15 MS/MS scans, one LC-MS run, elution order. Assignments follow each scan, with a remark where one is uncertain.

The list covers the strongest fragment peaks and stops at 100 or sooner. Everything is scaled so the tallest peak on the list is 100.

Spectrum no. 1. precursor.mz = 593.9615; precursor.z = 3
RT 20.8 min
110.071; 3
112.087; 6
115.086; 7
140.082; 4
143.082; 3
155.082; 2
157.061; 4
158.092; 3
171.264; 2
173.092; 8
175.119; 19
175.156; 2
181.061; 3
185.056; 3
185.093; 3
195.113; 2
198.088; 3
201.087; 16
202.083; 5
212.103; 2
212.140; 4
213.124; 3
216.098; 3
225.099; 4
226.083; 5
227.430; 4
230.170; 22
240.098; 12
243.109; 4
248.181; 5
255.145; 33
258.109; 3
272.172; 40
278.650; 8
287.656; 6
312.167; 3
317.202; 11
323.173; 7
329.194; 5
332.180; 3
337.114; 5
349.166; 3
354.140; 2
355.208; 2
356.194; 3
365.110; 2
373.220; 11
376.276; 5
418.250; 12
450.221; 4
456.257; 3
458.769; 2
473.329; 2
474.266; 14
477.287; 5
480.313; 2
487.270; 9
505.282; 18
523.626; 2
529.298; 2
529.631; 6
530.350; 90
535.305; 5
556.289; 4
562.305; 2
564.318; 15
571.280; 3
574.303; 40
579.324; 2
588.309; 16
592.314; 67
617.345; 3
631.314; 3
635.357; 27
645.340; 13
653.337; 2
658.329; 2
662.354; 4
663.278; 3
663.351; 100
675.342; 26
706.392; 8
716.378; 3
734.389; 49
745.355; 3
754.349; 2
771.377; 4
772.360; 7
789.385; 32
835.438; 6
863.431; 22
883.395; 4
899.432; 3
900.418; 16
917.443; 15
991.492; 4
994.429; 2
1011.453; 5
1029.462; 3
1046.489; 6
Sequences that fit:
  (tmt)-SQEPIYSEEASGPR picked at isotope +1 (confidence 0.90)
Protein's organism: Homo sapiens
Precursor neutral mass: 1778.863 Da (M+1 peak)
Fragment ions:
272.17	y2
574.30	b3
255.15	y2-NH3
230.17	cleaved tag
175.12	y1
317.20	b1
112.09	R-NH3 immonium
329.19	y3
556.29	b3-H2O
158.09	y1-NH3
312.17	y3-NH3
745.36	y7

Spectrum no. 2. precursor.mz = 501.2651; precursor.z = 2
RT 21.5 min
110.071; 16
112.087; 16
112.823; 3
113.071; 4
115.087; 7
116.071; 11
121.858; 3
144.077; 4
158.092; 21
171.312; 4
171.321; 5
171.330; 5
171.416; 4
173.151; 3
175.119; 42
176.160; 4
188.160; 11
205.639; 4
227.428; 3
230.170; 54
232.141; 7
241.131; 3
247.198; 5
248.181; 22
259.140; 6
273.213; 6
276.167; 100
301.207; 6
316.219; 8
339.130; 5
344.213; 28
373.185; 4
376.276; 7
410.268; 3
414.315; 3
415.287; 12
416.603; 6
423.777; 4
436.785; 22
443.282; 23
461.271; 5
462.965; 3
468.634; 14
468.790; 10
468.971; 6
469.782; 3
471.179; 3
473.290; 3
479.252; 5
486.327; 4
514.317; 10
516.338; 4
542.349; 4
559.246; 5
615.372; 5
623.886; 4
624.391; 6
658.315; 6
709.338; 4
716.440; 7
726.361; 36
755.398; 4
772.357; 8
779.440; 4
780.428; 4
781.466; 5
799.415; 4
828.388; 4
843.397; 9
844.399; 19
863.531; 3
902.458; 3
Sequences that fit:
  (tmt)-NVADD(-h2o)TR (confidence 0.60)
  (tmt)-NVAD(-h2o)DTR (confidence 0.30)
Positional isomers that this scan does not fully resolve.
Protein's organism: Homo sapiens
Precursor neutral mass: 1000.516 Da
Fragment ions for the first candidate:
276.17	y2
230.17	cleaved tag
175.12	y1
726.36	b5
344.21	b1
443.28	b2
158.09	y1-NH3
112.09	R-NH3 immonium
415.29	a2
514.32	b3
316.22	a1
658.32	y6
259.14	y2-NH3
559.25	y5
486.33	a3
709.34	b5-NH3
373.19	y3
471.18	y4-NH3

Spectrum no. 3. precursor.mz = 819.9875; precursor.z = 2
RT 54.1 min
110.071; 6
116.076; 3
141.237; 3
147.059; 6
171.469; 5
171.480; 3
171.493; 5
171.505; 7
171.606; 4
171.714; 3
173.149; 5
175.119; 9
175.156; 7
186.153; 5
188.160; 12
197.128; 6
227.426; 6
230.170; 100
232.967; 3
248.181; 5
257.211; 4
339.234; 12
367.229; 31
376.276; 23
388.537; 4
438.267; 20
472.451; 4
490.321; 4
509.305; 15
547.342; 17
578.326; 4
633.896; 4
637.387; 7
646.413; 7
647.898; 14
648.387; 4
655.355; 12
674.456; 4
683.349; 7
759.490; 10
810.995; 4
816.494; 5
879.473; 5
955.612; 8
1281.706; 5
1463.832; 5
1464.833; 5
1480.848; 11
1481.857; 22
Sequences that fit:
  [+229.1629]-HAAC[+71.0371]PVLVGNK[+229.1629] picked at isotope +1 (confidence 0.90)
Protein's organism: Homo sapiens
Precursor neutral mass: 1637.960 Da (M+1 peak)
Fragment ions:
230.17	cleaved tag
367.23	b1
376.28	y1
438.27	b2
547.34	y3
509.31	b3
655.36	a4
339.23	a1
759.49	y5
955.61	y7
646.41	y4
683.35	b4
110.07	H immonium
879.47	b6
490.32	y2

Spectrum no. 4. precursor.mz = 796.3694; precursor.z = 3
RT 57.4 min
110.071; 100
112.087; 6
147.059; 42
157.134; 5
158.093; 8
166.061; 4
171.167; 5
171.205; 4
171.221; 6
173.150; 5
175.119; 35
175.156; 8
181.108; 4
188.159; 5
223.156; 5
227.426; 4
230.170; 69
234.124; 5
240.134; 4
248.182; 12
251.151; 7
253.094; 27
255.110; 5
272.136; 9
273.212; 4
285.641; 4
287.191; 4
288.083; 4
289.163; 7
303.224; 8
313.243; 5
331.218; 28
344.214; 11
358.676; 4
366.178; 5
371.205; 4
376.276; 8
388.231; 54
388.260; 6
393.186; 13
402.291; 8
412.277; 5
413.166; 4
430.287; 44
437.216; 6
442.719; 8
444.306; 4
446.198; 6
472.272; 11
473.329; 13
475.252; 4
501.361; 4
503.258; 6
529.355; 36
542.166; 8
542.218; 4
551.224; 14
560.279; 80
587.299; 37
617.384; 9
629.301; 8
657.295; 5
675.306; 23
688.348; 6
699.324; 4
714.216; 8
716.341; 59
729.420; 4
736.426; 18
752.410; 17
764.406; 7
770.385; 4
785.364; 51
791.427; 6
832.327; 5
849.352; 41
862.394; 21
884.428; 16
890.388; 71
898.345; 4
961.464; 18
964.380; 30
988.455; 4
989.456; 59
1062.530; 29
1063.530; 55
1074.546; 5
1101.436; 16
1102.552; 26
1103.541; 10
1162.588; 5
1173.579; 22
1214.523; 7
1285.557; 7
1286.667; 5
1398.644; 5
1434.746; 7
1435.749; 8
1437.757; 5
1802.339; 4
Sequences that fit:
  [+229.1629]-NQDEC[+71.0371]VIALHDC[+71.0371]N[+0.9840]GDVNR (confidence 0.90)
Protein's organism: Homo sapiens
Precursor neutral mass: 2386.086 Da
Fragment ions:
110.07	H immonium
560.28	y5
890.39	b5
230.17	cleaved tag
716.34	b4
989.46	b6
388.23	y3
849.35	y7
587.30	b3
175.12	y1
964.38	y8
253.09	HD internal
675.31	y6
1173.58	b8
862.39	a5
961.46	a6
1101.44	y9
551.22	y9^2
344.21	b1
472.27	b2
272.14	y2-NH3
542.17	HDC[+71.0371]N[+0.9840] internal
158.09	y1-NH3
1285.56	y11
251.15	LH internal
1214.52	y10
289.16	y2
112.09	R-NH3 immonium
437.22	ALHD internal
688.35	a4
503.26	y4
1398.64	y12
657.30	y6-H2O
366.18	LHD internal
1286.67	b9
832.33	y7-NH3
223.16	LH-CO internal
542.22	y9-H2O^2
288.08	N[+0.9840]GD internal
371.21	y3-NH3

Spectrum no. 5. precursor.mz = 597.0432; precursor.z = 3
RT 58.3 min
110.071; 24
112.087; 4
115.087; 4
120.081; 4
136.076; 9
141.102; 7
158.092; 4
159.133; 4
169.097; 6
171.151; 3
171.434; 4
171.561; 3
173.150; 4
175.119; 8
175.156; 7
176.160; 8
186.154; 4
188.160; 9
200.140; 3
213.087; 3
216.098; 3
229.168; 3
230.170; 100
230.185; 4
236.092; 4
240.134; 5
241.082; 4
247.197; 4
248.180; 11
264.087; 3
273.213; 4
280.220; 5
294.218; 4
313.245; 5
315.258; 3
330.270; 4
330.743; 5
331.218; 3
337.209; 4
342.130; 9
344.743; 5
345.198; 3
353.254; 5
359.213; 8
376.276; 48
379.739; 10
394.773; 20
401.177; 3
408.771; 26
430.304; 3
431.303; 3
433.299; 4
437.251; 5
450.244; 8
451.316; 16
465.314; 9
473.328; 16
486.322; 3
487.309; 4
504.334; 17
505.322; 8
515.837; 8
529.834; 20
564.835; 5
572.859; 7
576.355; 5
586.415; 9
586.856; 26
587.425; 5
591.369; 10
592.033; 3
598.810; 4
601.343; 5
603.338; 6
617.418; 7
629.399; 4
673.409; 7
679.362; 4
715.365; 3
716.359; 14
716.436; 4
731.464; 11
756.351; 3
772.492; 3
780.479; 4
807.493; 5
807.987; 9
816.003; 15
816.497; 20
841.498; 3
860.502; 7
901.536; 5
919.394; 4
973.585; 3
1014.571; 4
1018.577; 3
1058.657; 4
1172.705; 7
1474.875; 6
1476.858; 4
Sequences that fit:
  (tmt)-K(tmt)TQLENIQK(tmt) (confidence 0.99)
Protein's organism: Homo sapiens
Precursor neutral mass: 1788.108 Da
Fragment ions:
230.17	cleaved tag
376.28	y1
586.86	b6^2
408.77	b3^2
529.83	b5^2
504.33	y2
731.46	y4
591.37	parent-NH3^3
465.31	b4^2
1172.71	b6
617.42	y3
860.50	y5
587.43	b1
344.74	b2^2
487.31	y2-NH3
1058.66	b5
294.22	b1^2
973.59	y6
486.32	y2-H2O

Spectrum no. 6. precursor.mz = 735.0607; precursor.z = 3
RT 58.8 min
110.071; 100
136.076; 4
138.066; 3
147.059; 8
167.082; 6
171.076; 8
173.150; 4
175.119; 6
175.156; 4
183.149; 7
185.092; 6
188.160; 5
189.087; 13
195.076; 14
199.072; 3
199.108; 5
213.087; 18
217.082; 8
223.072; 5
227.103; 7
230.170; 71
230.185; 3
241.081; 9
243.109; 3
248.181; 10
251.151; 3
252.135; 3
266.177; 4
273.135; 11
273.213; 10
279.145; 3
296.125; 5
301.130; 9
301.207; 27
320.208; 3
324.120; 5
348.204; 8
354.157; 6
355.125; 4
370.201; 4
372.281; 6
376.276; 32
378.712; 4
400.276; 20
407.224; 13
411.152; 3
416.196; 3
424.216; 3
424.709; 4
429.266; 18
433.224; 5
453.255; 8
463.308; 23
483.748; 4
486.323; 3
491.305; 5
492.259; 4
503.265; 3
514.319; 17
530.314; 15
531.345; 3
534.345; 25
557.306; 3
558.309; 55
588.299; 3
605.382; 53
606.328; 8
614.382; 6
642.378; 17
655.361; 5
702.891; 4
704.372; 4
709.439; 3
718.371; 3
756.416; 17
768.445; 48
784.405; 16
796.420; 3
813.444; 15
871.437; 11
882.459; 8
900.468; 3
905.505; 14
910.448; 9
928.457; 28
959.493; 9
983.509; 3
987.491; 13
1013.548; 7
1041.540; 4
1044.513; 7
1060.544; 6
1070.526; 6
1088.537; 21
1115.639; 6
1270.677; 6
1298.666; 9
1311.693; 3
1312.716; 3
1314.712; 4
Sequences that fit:
  [+229.1629]-AVNQNGC[+71.0371]TPLHYAASK[+229.1629] (confidence 0.90)
Protein's organism: Homo sapiens
Precursor neutral mass: 2202.160 Da
Fragment ions:
110.07	H immonium
230.17	cleaved tag
605.38	y4
768.45	y5
376.28	y1
301.21	b1
534.35	y3
463.31	y2
1088.54	b8
400.28	b2
514.32	b3
642.38	b4
756.42	b5
813.44	b6
905.51	y6
987.49	b7
273.14	HY-CO internal
273.21	a1
959.49	a7
1298.67	b10
301.13	HY internal
453.26	y6^2
348.20	PLH internal
1115.64	y8
1070.53	b8-H2O
1060.54	a8
372.28	a2
1270.68	a10
614.38	a4
199.11	TP internal
136.08	Y immonium
796.42	b6-NH3
243.11	NQ internal
251.15	LH internal
486.32	a3
718.37	b11^2

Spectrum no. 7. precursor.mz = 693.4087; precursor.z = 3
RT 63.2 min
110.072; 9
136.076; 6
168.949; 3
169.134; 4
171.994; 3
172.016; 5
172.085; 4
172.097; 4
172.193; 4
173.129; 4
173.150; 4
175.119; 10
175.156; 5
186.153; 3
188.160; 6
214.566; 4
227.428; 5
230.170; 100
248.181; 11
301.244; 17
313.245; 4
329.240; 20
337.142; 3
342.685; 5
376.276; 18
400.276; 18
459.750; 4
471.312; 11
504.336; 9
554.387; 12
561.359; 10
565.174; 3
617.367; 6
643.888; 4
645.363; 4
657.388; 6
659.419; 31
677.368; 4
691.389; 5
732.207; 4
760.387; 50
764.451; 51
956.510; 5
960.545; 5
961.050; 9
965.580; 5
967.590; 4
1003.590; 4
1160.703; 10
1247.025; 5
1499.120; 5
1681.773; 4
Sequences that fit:
  [+229.1629]-VAAC[+71.0371]DPVK[+229.1629]PYQK[+229.1629] picked at isotope +1 (confidence 0.90)
Protein's organism: Homo sapiens
Precursor neutral mass: 2077.204 Da (M+1 peak)
Fragment ions:
230.17	cleaved tag
764.45	y4
760.39	b5
659.42	y7^2
329.24	b1
400.28	b2
376.28	y1
301.24	a1
554.39	PVK[+229.1629] internal
471.31	b3
561.36	y5^2
504.34	y2
136.08	Y immonium
657.39	b8^2
617.37	a4
956.51	b7
645.36	b4

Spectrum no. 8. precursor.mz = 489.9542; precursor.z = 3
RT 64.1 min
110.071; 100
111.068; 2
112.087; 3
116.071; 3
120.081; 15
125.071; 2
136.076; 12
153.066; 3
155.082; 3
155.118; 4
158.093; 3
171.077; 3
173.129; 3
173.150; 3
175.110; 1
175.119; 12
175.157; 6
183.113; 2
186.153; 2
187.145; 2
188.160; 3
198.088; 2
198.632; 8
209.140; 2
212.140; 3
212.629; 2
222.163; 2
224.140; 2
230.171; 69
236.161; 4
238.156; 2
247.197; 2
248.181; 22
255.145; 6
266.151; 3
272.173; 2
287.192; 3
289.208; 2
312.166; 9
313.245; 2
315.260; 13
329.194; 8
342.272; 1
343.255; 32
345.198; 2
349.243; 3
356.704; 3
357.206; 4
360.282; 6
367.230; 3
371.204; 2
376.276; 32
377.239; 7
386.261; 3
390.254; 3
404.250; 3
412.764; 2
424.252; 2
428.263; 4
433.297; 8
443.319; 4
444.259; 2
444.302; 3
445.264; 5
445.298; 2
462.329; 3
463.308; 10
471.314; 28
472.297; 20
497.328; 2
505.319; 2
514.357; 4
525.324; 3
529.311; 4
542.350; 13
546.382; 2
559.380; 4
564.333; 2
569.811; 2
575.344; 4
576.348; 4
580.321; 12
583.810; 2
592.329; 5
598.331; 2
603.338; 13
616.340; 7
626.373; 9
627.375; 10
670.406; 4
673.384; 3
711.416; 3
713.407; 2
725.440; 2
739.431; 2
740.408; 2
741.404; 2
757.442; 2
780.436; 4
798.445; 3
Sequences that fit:
  (tmt)-LQAQSLS(-h2o)TVGPR (confidence 0.75)
  another sequence or form (confidence 0.25)
Precursor neutral mass: 1466.841 Da
Fragment ions:
230.17	cleaved tag
343.26	b1
471.31	b2
315.26	a1
542.35	b3
580.32	y6-H2O
175.12	y1
312.17	y3-NH3
329.19	y3
255.15	y2-NH3
529.31	y5
780.44	y8-H2O
514.36	a3
670.41	b4
428.26	y4
443.32	a2
158.09	y1-NH3
112.09	R-NH3 immonium
525.32	b3-NH3
798.45	y8
711.42	y7
272.17	y2
757.44	b5
740.41	b5-NH3
739.43	b5-H2O
598.33	y6

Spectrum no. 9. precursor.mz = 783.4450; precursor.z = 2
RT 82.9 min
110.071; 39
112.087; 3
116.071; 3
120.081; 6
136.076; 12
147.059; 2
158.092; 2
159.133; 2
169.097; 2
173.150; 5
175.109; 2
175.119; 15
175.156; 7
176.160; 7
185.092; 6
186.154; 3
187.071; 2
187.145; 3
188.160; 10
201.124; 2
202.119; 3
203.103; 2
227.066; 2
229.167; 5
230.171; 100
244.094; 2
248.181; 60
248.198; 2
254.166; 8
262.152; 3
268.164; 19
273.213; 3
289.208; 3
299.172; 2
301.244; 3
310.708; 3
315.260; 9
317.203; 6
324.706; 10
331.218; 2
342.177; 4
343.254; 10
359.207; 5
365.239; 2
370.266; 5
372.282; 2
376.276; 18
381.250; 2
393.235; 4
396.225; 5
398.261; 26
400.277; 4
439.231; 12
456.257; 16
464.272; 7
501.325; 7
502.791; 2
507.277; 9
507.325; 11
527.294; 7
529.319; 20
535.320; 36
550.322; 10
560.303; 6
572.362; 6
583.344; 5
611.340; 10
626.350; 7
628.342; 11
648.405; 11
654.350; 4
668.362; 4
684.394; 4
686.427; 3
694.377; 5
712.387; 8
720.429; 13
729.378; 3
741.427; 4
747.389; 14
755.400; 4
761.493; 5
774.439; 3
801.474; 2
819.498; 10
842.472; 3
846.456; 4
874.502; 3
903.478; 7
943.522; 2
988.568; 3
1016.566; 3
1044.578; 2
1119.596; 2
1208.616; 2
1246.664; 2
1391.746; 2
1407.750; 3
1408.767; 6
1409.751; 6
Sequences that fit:
  [+229.1629]-LGEW[+31.9898]VGLC[+71.0371]K[+229.1629] (confidence 0.40)
  another sequence or form (confidence 0.60)
Precursor neutral mass: 1564.875 Da
Fragment ions:
230.17	cleaved tag
529.32	b3
376.28	y1
747.39	b4
720.43	y4
343.25	b1
819.50	y5
550.32	y2
315.26	a1
501.33	a3
903.48	b6
400.28	b2
846.46	b5
774.44	parent-H2O^2
988.57	a7
729.38	b4-H2O
1016.57	b7
372.28	a2

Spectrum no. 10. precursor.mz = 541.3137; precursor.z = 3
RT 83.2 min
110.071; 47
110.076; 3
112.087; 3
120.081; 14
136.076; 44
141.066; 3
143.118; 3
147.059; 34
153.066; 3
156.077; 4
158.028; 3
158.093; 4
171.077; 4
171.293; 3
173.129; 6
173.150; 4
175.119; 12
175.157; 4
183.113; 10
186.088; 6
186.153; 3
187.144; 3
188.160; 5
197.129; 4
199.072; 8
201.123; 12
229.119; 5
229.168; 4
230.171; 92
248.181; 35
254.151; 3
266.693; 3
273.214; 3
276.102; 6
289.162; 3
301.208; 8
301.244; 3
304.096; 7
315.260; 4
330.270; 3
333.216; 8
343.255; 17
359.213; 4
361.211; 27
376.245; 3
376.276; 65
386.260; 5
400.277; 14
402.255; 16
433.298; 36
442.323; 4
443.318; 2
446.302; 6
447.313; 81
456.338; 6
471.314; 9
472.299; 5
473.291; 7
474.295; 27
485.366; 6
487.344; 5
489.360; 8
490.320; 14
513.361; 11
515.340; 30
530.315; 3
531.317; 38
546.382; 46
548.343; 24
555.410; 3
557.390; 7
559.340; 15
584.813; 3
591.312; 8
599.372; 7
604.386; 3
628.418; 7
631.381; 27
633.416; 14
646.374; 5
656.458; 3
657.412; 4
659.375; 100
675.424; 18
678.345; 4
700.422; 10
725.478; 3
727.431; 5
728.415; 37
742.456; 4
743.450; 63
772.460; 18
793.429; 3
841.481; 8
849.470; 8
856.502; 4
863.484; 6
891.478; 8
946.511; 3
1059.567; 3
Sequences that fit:
  [+229.1629]-MIGQIC[+71.0371]EVAK[+229.1629] picked at isotope +1 (confidence 0.90)
Protein's organism: Homo sapiens
Precursor neutral mass: 1620.919 Da (M+1 peak)
Fragment ions:
659.38	b4
230.17	cleaved tag
447.31	y2
376.28	y1
546.38	y3
531.32	b3
631.38	a4
361.21	b1
474.30	b2
772.46	b5
675.42	y4
849.47	y5
333.22	a1
446.30	a2
657.41	y4-H2O
946.51	b6

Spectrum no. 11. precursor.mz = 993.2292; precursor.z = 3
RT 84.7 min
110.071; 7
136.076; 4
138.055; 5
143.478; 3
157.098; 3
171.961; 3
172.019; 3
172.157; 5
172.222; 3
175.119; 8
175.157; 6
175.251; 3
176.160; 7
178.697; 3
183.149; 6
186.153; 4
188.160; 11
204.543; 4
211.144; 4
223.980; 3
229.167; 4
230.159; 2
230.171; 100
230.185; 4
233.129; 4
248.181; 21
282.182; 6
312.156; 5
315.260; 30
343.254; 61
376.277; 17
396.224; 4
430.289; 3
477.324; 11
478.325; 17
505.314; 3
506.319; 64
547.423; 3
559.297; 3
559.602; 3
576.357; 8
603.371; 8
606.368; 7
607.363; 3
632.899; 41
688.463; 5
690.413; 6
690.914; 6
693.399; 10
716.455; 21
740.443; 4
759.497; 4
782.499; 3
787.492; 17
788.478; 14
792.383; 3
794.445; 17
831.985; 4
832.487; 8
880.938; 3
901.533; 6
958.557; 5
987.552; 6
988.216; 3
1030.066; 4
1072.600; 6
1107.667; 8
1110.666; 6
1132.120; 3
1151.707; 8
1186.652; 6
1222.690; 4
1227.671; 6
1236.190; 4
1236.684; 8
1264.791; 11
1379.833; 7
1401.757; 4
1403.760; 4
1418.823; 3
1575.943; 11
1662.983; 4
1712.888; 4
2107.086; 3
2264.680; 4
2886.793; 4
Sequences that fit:
  (tmt)-LYPIANGNNQSPVDIK(tmt)TSETK(tmt) picked at isotope +1 (confidence 0.99)
Protein's organism: Homo sapiens
Precursor neutral mass: 2976.666 Da (M+1 peak)
Fragment ions:
230.17	cleaved tag
506.32	b2
343.25	b1
632.90	y7^2
315.26	a1
716.46	b4
376.28	y1
478.33	a2
787.49	b5
794.45	y5
788.48	y10^2
1264.79	y7
1575.94	y10
477.32	y2
693.40	y4
576.36	y6^2
1236.68	y19^2 iso1
603.37	b3
1151.71	y6
832.49	y11^2 iso1
606.37	y3
690.91	y8^2 iso1
183.15	PI-CO internal
282.18	PIA internal
1186.65	b9
1227.67	y19-NH3^2
1072.60	b8
690.41	y8^2
901.53	b6
958.56	b7
688.46	a4
312.16	PVD internal
1236.19	y19^2
831.99	y11^2
1662.98	y11
136.08	Y immonium
759.50	a5
1712.89	b14
1030.07	y15-NH3^2
396.22	PIAN internal
211.14	PI internal
782.50	PVDIK(tmt) internal
230.16	y2-H2O^2

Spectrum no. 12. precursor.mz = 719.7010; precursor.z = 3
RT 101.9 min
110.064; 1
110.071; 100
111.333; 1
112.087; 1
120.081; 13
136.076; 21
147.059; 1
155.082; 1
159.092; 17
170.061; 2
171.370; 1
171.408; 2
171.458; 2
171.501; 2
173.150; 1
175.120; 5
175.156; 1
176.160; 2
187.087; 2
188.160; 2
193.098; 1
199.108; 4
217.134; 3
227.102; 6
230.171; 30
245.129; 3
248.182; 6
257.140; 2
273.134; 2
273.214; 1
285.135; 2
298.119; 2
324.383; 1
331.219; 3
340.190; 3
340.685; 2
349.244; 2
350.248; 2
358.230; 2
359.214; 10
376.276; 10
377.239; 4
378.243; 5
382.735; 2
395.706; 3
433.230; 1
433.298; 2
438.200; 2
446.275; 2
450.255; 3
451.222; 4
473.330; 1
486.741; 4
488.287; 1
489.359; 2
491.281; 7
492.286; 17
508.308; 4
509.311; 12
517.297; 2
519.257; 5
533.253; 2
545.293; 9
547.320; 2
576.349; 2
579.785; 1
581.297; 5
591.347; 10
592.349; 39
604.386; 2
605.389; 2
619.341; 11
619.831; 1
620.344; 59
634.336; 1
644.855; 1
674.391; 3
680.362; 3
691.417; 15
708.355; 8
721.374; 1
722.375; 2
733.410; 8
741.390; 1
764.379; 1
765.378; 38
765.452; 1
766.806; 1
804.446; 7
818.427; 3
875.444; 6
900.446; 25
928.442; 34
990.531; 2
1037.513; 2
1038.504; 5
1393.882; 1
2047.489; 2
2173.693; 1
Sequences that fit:
  [+229.1629]-QFDLAWQYGPC[+71.0371]TGITR picked at isotope +1 (confidence 0.90)
Protein's organism: Homo sapiens
Precursor neutral mass: 2156.081 Da (M+1 peak)
Fragment ions:
230.17	cleaved tag
136.08	Y immonium
159.09	W immonium
120.08	F immonium
733.41	b4
804.45	b5
875.44	y8
175.12	y1
1038.50	y9
818.43	y7
358.23	b1
990.53	b6
446.28	y4
722.38	y6 iso1
547.32	y5
112.09	R-NH3 immonium
721.37	y6

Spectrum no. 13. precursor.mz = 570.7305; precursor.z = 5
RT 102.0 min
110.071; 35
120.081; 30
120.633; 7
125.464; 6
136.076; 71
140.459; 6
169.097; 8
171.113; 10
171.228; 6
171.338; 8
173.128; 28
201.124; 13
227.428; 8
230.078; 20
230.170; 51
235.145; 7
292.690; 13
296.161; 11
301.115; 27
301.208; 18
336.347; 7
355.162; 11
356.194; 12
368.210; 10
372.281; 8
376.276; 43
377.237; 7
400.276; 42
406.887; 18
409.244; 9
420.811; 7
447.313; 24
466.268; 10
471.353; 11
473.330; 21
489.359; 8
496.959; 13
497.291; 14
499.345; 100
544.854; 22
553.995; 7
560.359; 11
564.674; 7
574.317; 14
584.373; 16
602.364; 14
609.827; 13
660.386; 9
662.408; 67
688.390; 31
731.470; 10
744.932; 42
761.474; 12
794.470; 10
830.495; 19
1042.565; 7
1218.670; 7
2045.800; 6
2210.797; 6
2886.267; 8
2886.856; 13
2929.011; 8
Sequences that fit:
  (tmt)-AVVYVSLDNAVLGDDK(tmt)FHAK(tmt) picked at isotope +1 (confidence 0.98)
Protein's organism: Homo sapiens
Precursor neutral mass: 2848.616 Da (M+1 peak)
Fragment ions:
499.35	b3
136.08	Y immonium
662.41	b4
230.17	cleaved tag
376.28	y1
400.28	b2
744.93	y9^2
110.07	H immonium
688.39	y8^2
120.08	F immonium
173.13	SL-CO internal
301.12	DNA internal
447.31	y2
544.85	y5^2
230.08	DN internal
830.50	b6-H2O
301.21	b1
584.37	y3
497.29	y9^3 iso1
602.36	y6^2
292.69	y3^2
201.12	SL internal
496.96	y9^3
761.47	b5
471.35	a3
171.11	AV internal
794.47	y10^2
372.28	a2

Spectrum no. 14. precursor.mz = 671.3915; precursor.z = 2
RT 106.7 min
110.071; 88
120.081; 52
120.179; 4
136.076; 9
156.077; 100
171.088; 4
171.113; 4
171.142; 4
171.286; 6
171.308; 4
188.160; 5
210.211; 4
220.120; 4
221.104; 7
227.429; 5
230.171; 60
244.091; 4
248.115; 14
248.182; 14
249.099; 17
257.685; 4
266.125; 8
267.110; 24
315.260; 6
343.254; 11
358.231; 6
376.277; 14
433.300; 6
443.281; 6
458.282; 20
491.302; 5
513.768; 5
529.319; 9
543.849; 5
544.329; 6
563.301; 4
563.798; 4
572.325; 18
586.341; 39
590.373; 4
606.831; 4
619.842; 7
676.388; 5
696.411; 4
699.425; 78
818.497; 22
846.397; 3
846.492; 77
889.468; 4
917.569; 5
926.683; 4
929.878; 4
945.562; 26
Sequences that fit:
  (tmt)-LDAGLFVLQH (confidence 0.99)
Protein's organism: Homo sapiens
Precursor neutral mass: 1340.768 Da
Fragment ions:
156.08	y1
110.07	H immonium
699.43	b5
846.49	b6
230.17	cleaved tag
120.08	F immonium
586.34	b4
945.56	b7
267.11	y2-NH3
818.50	a6
458.28	b2
343.25	b1
529.32	b3
266.13	y2-H2O
315.26	a1
917.57	a7
171.11	GL internal
244.09	DAG internal

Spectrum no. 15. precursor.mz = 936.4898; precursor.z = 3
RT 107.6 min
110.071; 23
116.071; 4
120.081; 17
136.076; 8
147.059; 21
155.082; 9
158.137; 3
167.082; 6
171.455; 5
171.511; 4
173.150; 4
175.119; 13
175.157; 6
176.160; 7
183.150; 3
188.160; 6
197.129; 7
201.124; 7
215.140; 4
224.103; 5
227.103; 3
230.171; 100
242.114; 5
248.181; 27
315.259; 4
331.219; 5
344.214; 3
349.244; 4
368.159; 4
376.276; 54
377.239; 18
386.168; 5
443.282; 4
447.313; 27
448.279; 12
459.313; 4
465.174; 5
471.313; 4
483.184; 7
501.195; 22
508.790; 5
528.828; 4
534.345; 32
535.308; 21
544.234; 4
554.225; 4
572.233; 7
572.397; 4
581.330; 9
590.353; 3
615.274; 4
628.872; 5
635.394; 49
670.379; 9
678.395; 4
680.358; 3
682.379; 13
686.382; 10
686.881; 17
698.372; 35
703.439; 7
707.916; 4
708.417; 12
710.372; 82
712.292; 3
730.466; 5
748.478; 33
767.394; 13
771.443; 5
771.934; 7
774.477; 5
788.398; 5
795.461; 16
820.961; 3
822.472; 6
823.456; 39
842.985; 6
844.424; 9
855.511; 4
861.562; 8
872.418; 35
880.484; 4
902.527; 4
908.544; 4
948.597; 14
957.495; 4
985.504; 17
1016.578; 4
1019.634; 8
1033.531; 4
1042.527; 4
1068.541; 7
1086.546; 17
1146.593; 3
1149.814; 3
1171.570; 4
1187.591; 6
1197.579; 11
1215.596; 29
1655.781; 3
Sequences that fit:
  [+229.1629]-FASYC[+71.0371]LTEPGSGSDAASLLTSAK[+229.1629] picked at isotope +2 (confidence 0.90)
Protein's organism: Homo sapiens
Precursor neutral mass: 2806.448 Da (M+2 peak)
Fragment ions:
230.17	cleaved tag
376.28	y1
635.39	y4
872.42	b5
698.37	b4
748.48	y5
534.35	y3
1215.60	b8
447.31	y2
501.20	PGSGSD internal
535.31	b3
377.24	b1
1086.55	b7
120.08	F immonium
985.50	b6
948.60	y7
448.28	b2
1197.58	b8-H2O
844.42	a5
670.38	a4
155.08	PG internal
136.08	Y immonium
1019.63	y8
861.56	y6
1068.54	b7-H2O
201.12	SL internal
197.13	LT-H2O internal
1187.59	a8
730.47	y5-H2O
242.11	PGS internal
386.17	PGSGS internal
224.10	PGS-H2O internal
349.24	a1
215.14	LT internal
680.36	b4-H2O
227.10	EP internal

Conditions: The specimen is from Homo sapiens. Sample details: strain: HUDEP2; material: cells; mixed conditions: wild type and HBB knockout. Cleaved with trypsin. Acquired on LTQ Orbitrap with HCD.